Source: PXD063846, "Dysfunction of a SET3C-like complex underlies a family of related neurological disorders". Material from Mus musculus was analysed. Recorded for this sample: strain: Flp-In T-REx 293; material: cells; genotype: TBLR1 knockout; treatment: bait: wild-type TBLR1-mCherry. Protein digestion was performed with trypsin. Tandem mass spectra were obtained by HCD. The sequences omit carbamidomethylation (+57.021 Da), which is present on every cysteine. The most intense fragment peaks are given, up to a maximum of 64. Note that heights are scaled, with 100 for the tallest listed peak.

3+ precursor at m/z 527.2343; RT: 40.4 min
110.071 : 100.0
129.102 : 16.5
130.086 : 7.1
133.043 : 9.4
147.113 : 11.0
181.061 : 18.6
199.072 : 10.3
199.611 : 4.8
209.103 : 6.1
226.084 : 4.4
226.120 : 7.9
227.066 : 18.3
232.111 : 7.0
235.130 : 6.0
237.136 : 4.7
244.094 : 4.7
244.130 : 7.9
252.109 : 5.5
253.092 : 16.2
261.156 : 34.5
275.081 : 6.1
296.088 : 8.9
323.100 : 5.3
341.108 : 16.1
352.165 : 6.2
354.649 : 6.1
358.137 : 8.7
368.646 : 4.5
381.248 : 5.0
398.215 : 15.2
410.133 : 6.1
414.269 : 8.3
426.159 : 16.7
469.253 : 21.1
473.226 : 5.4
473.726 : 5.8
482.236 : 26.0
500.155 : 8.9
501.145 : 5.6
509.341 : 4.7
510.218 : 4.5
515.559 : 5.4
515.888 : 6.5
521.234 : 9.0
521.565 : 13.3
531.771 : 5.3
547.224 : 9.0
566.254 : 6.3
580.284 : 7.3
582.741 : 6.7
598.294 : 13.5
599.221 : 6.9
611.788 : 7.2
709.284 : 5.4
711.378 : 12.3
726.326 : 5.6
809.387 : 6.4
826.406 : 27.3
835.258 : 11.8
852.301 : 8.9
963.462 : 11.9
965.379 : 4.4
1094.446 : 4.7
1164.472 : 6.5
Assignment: QDNCVHDLQ[+0.9840]AHNK 0.99
Monoisotopic mass: 1578.6845 Da; Mass error: -2.2 ppm; Backbone bonds with an ion: 12 of 12; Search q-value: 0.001; From protein: F-box-like/WD repeat-containing protein TBL1XR1 (Tbl1xr1, Q8BHJ5)
What each peak is: 110.071 H immonium, 129.102 y_1-H2O, 130.086 y_1-NH3, 133.043 C(cam) immonium, 147.113 y_1, 199.611 y_3^2, 209.103 internal AH, 226.084 b_2-H2O, 227.066 b_2-NH3, 235.130 y_4^2, 237.136 internal VH, 244.094 b_2, 244.130 y_2-NH3, 252.109 internal HN, 253.092 internal HD, 261.156 y_2, 275.081 internal NC, 341.108 b_3-NH3, 358.137 b_3, 368.646 b_6-H2O^2, 398.215 y_3, 426.159 b_7-H2O^2, 469.253 y_4, 473.226 y_8-H2O^2, 473.726 y_8-NH3^2, 482.236 y_8^2, 500.155 b_4-H2O, 501.145 b_4-NH3, 521.234 prec-H2O^3, 521.565 prec-NH3^3, 531.771 y_9^2, 547.224 b_9-H2O^2, 582.741 b_10-H2O^2, 598.294 y_5, 599.221 b_5-H2O, 611.788 y_10^2, 711.378 y_6, 726.326 y_12^2, 809.387 y_7-NH3, 826.406 y_7, 852.301 b_7-NH3, 963.462 y_8, 965.379 b_8-NH3, 1164.472 b_10-H2O